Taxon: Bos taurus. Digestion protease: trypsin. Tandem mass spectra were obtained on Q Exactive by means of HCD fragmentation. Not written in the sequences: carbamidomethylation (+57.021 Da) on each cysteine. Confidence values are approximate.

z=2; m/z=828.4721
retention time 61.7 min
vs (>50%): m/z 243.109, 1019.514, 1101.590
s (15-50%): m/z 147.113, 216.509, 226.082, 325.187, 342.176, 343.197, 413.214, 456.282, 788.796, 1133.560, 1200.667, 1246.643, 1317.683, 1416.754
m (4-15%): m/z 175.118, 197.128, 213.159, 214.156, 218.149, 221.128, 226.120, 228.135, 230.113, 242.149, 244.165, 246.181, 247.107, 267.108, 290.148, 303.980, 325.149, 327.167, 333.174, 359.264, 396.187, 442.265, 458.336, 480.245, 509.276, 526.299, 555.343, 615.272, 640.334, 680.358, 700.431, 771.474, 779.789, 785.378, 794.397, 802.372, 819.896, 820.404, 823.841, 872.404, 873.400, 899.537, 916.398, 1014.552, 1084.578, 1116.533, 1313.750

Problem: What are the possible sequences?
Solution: ITQLVSDQANQVLVK, probability 99%

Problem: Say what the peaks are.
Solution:
m/z 147.113: y1
m/z 197.128: b2-H2O
m/z 246.181: y2
m/z 325.187: b3-H2O
m/z 342.176: internal-NQV
m/z 343.197: b3
m/z 359.264: y3
m/z 413.214: internal-ANQV
m/z 442.265: internal-TQLV
m/z 456.282: b4
m/z 458.336: y4
m/z 555.343: b5
m/z 700.431: y6
m/z 771.474: y7
m/z 899.537: y8
m/z 1014.552: y9
m/z 1084.578: y10-NH3
m/z 1101.590: y10
m/z 1200.667: y11
m/z 1313.750: y12

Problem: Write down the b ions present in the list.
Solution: b3, b4 and b5.

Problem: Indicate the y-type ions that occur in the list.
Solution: y1, y2, y3, y4, y6, y7, y8, y9, y10, y11 and y12.

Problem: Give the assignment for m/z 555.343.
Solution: m/z 555.343 is labelled b5, which refers to the first 5 residues (ITQLV), charge 1+.